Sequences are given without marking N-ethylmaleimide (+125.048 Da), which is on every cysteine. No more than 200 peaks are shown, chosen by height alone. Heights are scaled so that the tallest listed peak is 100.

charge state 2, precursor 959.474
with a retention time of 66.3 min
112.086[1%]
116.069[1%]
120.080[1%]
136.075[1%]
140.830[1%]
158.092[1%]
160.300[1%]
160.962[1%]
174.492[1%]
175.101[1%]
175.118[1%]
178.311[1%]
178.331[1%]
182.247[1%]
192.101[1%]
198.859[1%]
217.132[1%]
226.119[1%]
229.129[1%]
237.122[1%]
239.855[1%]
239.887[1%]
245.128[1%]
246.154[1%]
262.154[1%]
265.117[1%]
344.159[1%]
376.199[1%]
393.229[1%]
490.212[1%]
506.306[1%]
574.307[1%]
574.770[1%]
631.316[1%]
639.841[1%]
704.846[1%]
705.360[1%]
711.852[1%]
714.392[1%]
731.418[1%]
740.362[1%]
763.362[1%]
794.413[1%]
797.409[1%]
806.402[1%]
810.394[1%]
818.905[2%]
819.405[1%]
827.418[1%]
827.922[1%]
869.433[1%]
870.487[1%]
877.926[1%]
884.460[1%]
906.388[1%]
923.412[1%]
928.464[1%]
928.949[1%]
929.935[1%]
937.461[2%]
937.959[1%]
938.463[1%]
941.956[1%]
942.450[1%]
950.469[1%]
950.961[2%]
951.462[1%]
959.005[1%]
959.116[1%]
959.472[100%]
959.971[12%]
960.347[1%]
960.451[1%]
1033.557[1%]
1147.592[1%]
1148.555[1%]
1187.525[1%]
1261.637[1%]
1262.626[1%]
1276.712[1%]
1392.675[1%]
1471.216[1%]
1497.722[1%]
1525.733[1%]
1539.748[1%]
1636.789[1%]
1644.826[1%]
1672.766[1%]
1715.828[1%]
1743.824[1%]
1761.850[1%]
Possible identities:
1. YTPFMNNYRPQLFAR, probability 99%
Molecular formula: C89H128N24O22S
Theoretical neutral mass: 1916.9356 Da
Explained intensity: 94%
Bond coverage: 9 of 14
Observed mass: 1916.933 Da
Peak annotations:
y1 +R: 175.12
y2 +A: 246.15
y3 +F: 393.23
y4 +L: 506.31
y6 +PQ: 731.42
y10++: 639.84
y11++ +M: 705.36
y13++ +PF: 827.42
y14++ +T: 877.93
b2 +YT: 265.12
b9: 1187.53
b12 +PQL: 1525.73
b12++: 763.36
b13 +F: 1672.77
b14 +A: 1743.82
y1-NH3: 158.09
y2-NH3: 229.13
y3-NH3: 376.20
y6-NH3: 714.39
y7-NH3: 870.49
y8-NH3: 1033.56
y9-NH3: 1147.59
y9-NH3++: 574.31
y10-NH3: 1261.64
y10-NH3++: 631.32
y11-NH3: 1392.68
y12-NH3: 1539.75
y13-NH3: 1636.79
y13-NH3++: 818.91
y14-NH3++: 869.43
b3-H2O: 344.16
a2: 237.12
a12: 1497.72
a14: 1715.83
precursor-H2O++: 950.47
precursor-NH3++: 950.96
precursor++: 959.47
int. PF-CO: 217.13
int. PQ: 226.12
int. PF: 245.13
int. PFMN: 490.21
immonium R-NH3: 112.09
immonium F: 120.08
immonium Y: 136.08
y13-NH3++ iso1: 819.41
y13++ iso1: 827.92
precursor-NH3++ iso1: 951.46
precursor++ iso1: 959.97

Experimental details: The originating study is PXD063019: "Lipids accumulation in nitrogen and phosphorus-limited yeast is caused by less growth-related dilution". Species listed for the study: Yarrowia lipolytica and Rhodotorula toruloides. Protease for the digest: trypsin. Fragmented using HCD.